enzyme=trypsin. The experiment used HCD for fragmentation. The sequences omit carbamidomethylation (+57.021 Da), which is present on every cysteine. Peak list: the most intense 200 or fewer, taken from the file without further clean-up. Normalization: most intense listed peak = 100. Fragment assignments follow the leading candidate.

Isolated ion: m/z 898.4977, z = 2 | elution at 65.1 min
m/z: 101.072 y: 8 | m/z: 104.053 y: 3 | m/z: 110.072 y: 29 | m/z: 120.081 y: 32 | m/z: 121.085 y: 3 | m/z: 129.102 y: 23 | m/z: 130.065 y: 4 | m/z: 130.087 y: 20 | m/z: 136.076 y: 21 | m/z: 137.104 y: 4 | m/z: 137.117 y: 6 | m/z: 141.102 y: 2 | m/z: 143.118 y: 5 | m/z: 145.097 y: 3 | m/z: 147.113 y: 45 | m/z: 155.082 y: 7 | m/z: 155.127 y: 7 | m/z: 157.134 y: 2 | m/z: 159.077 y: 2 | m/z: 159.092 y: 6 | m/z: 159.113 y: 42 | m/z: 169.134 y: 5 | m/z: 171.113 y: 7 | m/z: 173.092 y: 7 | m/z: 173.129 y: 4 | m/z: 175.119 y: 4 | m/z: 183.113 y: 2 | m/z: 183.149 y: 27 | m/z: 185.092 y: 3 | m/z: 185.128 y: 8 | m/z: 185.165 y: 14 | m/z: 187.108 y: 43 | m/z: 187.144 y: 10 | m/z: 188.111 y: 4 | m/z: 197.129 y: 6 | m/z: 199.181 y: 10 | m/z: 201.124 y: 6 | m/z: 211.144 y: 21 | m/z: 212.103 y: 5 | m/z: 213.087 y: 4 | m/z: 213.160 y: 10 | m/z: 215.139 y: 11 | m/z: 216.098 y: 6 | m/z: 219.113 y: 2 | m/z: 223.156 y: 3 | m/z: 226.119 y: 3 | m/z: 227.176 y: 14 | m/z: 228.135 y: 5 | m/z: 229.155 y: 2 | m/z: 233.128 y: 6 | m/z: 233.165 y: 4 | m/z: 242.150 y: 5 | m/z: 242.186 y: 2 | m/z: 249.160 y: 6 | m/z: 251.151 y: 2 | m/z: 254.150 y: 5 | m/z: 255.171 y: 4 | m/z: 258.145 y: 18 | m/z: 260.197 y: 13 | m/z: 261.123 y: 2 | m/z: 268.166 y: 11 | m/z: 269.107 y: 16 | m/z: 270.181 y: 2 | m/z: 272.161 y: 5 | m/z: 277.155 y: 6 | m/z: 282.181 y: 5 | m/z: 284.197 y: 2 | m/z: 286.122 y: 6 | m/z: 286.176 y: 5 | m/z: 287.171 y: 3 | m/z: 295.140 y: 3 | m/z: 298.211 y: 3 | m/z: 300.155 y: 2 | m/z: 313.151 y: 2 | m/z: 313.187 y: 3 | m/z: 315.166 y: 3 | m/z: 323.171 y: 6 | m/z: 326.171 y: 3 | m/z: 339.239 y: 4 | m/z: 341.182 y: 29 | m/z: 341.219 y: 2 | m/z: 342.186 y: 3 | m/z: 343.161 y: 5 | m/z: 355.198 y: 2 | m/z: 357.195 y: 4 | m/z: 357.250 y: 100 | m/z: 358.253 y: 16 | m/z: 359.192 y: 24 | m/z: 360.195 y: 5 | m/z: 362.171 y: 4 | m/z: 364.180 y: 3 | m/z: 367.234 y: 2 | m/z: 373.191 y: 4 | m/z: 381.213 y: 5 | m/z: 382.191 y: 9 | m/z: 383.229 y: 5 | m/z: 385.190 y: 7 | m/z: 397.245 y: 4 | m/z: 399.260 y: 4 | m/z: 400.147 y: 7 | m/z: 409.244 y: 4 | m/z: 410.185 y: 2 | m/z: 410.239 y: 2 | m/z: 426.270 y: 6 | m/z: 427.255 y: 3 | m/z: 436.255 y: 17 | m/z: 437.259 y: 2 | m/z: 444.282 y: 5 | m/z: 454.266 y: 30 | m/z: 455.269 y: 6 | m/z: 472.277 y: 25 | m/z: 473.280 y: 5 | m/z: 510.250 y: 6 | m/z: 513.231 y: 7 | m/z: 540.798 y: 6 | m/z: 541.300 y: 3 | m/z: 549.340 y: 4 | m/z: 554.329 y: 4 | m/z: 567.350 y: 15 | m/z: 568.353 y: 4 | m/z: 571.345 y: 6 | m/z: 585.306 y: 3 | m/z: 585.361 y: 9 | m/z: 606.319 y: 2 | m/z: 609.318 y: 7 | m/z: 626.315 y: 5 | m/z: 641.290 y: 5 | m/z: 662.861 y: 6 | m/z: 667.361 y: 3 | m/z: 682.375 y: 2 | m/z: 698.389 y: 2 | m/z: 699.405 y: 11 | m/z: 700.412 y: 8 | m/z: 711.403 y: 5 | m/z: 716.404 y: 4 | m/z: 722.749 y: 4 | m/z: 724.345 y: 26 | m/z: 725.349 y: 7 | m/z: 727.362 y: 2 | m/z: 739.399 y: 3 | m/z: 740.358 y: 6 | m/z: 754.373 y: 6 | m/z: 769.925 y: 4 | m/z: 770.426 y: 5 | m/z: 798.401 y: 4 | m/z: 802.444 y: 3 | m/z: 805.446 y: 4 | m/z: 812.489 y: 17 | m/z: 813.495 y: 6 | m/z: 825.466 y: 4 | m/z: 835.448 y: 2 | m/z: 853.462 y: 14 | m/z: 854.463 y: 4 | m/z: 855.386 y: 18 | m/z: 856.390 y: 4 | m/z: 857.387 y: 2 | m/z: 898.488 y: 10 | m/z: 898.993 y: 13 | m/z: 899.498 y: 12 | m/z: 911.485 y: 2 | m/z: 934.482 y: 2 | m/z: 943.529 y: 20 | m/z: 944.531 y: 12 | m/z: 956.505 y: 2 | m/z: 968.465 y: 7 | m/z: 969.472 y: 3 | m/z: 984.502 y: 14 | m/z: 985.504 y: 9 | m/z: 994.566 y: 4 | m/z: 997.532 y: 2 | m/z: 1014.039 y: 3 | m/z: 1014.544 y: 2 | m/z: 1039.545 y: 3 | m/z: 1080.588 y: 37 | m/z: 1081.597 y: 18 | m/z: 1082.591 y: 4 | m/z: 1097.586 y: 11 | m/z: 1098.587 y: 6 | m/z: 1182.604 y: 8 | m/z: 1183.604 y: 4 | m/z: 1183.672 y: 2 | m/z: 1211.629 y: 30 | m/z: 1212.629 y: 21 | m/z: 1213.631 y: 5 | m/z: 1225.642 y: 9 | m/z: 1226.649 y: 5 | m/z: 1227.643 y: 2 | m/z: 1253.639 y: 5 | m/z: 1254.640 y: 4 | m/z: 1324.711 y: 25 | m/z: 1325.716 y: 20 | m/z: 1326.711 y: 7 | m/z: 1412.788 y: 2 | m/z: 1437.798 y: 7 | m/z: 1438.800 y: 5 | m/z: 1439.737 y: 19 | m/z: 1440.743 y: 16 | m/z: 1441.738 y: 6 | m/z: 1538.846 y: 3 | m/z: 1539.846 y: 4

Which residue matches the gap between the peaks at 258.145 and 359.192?
Gap 101.047: threonine (T), residue mass 101.048.

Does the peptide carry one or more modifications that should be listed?
No, nothing to report.

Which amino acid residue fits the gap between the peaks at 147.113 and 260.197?
A residue mass of 113.084, that of leucine or isoleucine (L/I), matches the observed gap of 113.084.

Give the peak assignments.
101.072 immonium Q | 104.053 immonium M | 110.072 immonium H | 129.102 y1-H2O | 130.087 y1-NH3 | 143.118 int(VA-CO) | 145.097 int(AT-CO) | 147.113 y1 | 155.082 int(AT-H2O) | 159.113 a2 | 171.113 int(VA) | 173.092 int(AT) | 183.149 int(PL-CO) | 185.092 int(DP-CO) | 187.108 b2 | 187.144 int(TL-CO) | 188.111 b2 M+1 | 197.129 int(TL-H2O) | 199.181 int(LL-CO) | 211.144 int(PL) | 213.087 int(DP) | 215.139 int(TL) | 227.176 int(LL) | 228.135 int(QV) | 242.150 int(LQ) | 242.186 y2-H2O | 254.150 int(VAT-H2O) | 258.145 b3 | 260.197 y2 | 268.166 int(ATL-H2O) | 269.107 int(MH) | 272.161 int(VAT) | 286.176 int(ATL) | 326.171 int(DPL) | 339.239 y3-H2O | 341.182 b4-H2O | 341.219 int(LQV) | 342.186 b4-H2O M+1 | 343.161 int(QVD) | 357.250 y3 | 358.253 y3 M+1 | 359.192 b4 | 360.195 b4 M+1 | 373.191 int(MLQ) | 382.191 int(LMH) | 399.260 int(ATLL) | 400.147 int(MHM) | 444.282 a5 | 454.266 b5-H2O | 455.269 b5-H2O M+1 | 472.277 b5 | 473.280 b5 M+1 | 510.250 int(HMLQ) | 513.231 int(LMHM) | 540.798 y9 2+ | 541.300 y9 2+ M+1 | 567.350 b6-H2O | 568.353 b6-H2O M+1 | 571.345 y5 | 585.361 b6 | 606.319 y10 2+ | 662.861 b12 2+ | 682.375 y6-NH3 | 698.389 b7-H2O | 699.405 y6 | 700.412 y6 M+1 | 716.404 b7 | 769.925 y13 2+ | 770.426 y13 2+ M+1 | 805.446 y14 2+ | 812.489 y7 | 813.495 y7 M+1 | 825.466 a8 | 835.448 b8-H2O | 853.462 b8 | 854.463 b8 M+1 | 943.529 y8 | 944.531 y8 M+1 | 956.505 a9 | 984.502 b9 | 985.504 b9 M+1 | 1080.588 y9 | 1081.597 y9 M+1 | 1082.591 y9 M+2 | 1097.586 b10 | 1098.587 b10 M+1 | 1211.629 y10 | 1212.629 y10 M+1 | 1213.631 y10 M+2 | 1225.642 b11 | 1226.649 b11 M+1 | 1227.643 b11 M+2 | 1324.711 b12 | 1325.716 b12 M+1 | 1326.711 b12 M+2 | 1437.798 y12 | 1438.800 y12 M+1 | 1439.737 b13 | 1440.743 b13 M+1 | 1441.738 b13 M+2 | 1538.846 y13 | 1539.846 y13 M+1

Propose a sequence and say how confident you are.
SVATLLMHMLQVDPLK
Assignment confidence: 0.99

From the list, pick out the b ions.
b2, b3, b4, b5, b6, b7, b8, b9, b10, b11, b12 and b13.

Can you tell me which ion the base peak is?
m/z 357.250 is labelled y3, which refers to the last 3 residues (PLK), charge 1+.